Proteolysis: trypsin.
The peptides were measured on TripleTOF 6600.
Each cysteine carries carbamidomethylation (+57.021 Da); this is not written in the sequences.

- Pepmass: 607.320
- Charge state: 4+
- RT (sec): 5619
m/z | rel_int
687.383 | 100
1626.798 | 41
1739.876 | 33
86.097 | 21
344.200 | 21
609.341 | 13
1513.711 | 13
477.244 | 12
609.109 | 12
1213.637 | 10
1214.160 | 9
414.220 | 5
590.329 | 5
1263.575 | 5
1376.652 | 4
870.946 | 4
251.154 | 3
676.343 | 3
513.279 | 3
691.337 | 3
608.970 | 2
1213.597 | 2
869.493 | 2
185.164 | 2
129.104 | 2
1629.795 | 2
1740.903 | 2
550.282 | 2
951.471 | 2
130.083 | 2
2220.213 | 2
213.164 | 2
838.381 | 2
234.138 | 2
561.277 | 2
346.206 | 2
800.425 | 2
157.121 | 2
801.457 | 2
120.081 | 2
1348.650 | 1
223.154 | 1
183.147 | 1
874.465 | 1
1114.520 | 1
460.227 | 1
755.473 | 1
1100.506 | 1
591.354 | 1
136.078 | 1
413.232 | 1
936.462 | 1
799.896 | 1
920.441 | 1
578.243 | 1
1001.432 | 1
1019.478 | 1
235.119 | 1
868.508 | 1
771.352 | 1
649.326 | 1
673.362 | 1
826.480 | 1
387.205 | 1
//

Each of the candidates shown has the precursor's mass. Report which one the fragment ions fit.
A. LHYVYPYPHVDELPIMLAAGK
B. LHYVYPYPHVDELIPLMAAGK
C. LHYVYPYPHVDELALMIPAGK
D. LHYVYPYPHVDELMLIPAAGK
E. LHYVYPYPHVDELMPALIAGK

B
The counts of b and y ions that match are 10 for A, 14 for B, 8 for C, 9 for D and 8 for E.

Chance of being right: 0.99
Peak labels: y7 = 687.383; b13 = 1626.798; b14 = 1739.876; L/I immonium = 86.097; y7^2 = 344.200; b12 = 1513.711; y5 = 477.244; parent^2 = 1213.637; b3 = 414.220; y6 = 590.329; b2 = 251.154; b5 = 676.343; b4 = 513.279; internal-PHVDEL = 691.337; y1-H2O = 129.104; y4 = 346.206; a2 = 223.154; y5-NH3 = 460.227; Y immonium = 136.078; b7 = 936.462; internal-PH = 235.119; b6^2 = 387.205